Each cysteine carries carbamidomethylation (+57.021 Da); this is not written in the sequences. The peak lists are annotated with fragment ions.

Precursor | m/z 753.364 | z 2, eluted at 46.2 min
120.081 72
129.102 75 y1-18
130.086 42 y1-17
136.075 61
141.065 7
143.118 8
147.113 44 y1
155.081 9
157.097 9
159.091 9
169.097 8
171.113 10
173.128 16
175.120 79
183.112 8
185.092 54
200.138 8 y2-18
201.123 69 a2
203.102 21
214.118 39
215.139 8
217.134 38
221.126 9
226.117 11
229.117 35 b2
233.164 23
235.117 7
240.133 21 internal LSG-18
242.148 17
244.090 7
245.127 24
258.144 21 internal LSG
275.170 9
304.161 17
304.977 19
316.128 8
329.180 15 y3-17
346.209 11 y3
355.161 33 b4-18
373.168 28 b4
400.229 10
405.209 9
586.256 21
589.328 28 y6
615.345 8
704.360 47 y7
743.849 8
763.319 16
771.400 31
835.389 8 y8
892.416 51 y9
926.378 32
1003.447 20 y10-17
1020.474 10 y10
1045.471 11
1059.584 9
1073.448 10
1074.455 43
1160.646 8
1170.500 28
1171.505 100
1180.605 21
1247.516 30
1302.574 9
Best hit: DLSGLQGMN(deam)GSVQAK (confidence 99%)
Theoretical neutral mass: 1504.7192 Da
Bond coverage: 9 of 14
Organism: Mus musculus
Residues whose order the peaks leave open: D1-L2, S3-G4, G10-V12, Q13-A14

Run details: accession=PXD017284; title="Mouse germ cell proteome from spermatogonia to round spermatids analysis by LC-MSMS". organism=Mus musculus. Recorded for this sample: material: male germ cells; time: round spermatids; fraction: fraction 1. Cleaved with trypsin. The fragmentation method was HCD, and the measurements were made on Q Exactive HF.